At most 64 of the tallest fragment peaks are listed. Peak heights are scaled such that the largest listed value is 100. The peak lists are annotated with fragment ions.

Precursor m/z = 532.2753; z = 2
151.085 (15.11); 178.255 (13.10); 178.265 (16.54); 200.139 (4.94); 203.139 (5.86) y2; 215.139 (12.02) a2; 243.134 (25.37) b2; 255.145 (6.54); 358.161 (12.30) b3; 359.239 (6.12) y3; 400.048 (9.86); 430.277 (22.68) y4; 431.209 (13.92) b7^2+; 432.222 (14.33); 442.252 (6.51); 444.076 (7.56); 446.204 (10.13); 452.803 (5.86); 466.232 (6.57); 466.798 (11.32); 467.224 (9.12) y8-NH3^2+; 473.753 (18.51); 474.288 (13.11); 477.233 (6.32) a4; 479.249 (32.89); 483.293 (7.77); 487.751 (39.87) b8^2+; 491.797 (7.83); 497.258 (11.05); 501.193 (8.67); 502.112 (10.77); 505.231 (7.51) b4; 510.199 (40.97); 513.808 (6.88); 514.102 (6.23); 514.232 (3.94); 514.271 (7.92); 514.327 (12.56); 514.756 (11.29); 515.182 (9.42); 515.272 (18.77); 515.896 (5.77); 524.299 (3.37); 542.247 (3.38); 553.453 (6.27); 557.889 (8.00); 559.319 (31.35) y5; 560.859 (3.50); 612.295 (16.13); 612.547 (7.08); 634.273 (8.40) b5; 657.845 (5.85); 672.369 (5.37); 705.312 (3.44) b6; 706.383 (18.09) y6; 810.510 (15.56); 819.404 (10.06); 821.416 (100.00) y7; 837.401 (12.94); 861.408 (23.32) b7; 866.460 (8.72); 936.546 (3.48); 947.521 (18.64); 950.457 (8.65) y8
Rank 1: IEDFEARIA
Estimated confidence: almost certain
Molecular formula: C47H74N12O16; Explained intensity: 42%; Cleavages seen: 8 of 8; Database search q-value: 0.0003; From protein: NADH dehydrogenase [ubiquinone] 1 alpha subcomplex subunit 13 (NDUFA13, Q9P0J0); Protein positions: 62-70; Organism: Homo sapiens

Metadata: In terms of species, the sample is from Homo sapiens. Sample details: material: brain tumor tissue; clinical group: medulloblastoma; extract: HLA class I immunoprecipitation (W6/32). Protease treatment was omitted before the peptides were measured. The peptide ions were fragmented by CID; the mass spectrometer was Orbitrap Fusion Lumos.